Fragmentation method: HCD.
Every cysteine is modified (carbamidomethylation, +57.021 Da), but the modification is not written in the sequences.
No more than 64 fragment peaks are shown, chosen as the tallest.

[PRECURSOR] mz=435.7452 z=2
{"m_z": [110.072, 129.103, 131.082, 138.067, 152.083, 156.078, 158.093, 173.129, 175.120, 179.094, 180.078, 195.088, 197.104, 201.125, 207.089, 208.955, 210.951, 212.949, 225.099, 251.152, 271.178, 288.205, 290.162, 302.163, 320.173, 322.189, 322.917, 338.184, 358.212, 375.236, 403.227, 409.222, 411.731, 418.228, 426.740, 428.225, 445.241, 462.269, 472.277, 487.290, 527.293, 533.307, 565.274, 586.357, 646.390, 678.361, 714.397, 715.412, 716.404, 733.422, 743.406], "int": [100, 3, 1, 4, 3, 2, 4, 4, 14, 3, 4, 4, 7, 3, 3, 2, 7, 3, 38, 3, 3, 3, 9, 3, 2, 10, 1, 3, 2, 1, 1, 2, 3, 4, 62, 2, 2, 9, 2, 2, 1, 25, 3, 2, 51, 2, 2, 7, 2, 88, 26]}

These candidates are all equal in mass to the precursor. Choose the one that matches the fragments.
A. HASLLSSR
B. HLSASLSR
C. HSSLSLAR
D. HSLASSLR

D = HSLASSLR. Matching b and y ions: 4 for A, 8 for B, 4 for C and 10 for D.

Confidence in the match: confident
Fragment ions: 175.120 y(1), 288.205 y(2), 375.236 y(3), 462.269 y(4), 533.307 y(5), 646.390 y(6), 733.422 y(7), 225.099 b(2), 338.184 b(3), 409.222 b(4), 158.093 y(1)-NH3, 271.178 y(2)-NH3, 358.212 y(3)-NH3, 445.241 y(4)-NH3, 715.412 y(7)-H2O, 716.404 y(7)-NH3, 207.089 b(2)-H2O, 320.173 b(3)-H2O, 565.274 b(6)-H2O, 678.361 b(7)-H2O, 197.104 a(2), 426.740 precursor-H2O(2+), 173.129 internal SL-CO, 201.125 internal SL, 110.072 Imm-H